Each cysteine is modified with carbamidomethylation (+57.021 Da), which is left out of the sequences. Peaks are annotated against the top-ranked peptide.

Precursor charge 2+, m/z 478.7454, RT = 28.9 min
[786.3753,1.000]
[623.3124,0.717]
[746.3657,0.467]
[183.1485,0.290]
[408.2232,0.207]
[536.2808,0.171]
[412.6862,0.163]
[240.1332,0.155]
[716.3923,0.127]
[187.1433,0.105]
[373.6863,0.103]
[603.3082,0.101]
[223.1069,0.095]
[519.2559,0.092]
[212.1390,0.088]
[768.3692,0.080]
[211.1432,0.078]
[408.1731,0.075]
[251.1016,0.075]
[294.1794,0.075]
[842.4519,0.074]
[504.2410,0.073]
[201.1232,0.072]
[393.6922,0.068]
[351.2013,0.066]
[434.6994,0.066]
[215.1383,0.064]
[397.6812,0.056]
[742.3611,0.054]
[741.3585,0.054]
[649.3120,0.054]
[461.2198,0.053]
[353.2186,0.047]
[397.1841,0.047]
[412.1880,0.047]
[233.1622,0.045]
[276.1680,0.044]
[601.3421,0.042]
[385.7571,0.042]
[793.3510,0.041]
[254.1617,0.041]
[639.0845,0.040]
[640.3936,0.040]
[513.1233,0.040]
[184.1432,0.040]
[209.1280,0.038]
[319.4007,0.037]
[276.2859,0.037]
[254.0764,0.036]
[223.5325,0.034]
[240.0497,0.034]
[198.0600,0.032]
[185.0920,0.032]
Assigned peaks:
786.3753 y(7)
623.3124 y(6)
408.2232 y(4)
536.2808 y(5)
223.1069 int YS-28
519.2559 y(5)-17
768.3692 y(7)-18
251.1016 int YS
294.1794 y(2)
393.6922 y(7)(2+)
351.2013 y(3)
276.1680 y(2)-18
793.3510 b(8)-17
Leading candidate: GLYSQGGFK (very strong)
PTMs: none
Error: -0.1 ppm
Cleavages seen: 6 of 8
Protein's organism: Chaetomium thermophilum

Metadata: Organism(s): Thermochaetoides thermophila. Sample details: material: purified mitochondrial complex I. Proteins were cut into peptides with trypsin. Spectra were recorded on Orbitrap Fusion Lumos using HCD fragmentation.